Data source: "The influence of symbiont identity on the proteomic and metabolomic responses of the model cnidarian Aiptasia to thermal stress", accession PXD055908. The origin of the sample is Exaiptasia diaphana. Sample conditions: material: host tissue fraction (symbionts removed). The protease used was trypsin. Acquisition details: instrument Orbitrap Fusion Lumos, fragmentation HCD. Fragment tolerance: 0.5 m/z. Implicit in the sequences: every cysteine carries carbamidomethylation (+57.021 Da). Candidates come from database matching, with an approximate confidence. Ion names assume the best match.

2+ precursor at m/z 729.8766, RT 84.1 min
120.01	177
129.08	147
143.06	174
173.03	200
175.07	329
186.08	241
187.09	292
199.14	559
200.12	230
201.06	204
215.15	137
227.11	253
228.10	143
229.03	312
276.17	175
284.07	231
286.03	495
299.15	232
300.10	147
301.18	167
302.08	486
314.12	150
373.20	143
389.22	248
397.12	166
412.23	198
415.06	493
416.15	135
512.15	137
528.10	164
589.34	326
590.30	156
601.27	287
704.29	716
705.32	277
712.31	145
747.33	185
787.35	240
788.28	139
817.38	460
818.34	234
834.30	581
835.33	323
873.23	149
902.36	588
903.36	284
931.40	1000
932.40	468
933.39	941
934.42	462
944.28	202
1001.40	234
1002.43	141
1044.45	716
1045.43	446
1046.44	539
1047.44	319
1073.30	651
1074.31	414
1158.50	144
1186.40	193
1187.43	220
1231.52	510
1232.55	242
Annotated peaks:
175.07,y1 +R
276.17,y2 +T
389.22,y3 +I
589.34,y5 +SI
704.29,y6 +D
817.38,y7 +I
931.40,y8 +N
1044.45,y9 +L
229.03,b2 +(ac)-AD
286.03,b3 +G
415.06,b4 +E
528.10,b5 +L
397.12,b4-H2O
416.15,b4 13C
590.30,y5 13C
705.32,y6 13C
818.34,y7 13C
932.40,y8 13C
1045.43,y9 13C
Proposed peptide: (ac)-ADGELNIDSIITR
Reliability: 0.99
PTMs: acetylation on the N-terminus | Formula: C61H103N17O24 | Species: Exaiptasia diaphana | Measured neutral mass: 1457.739 Da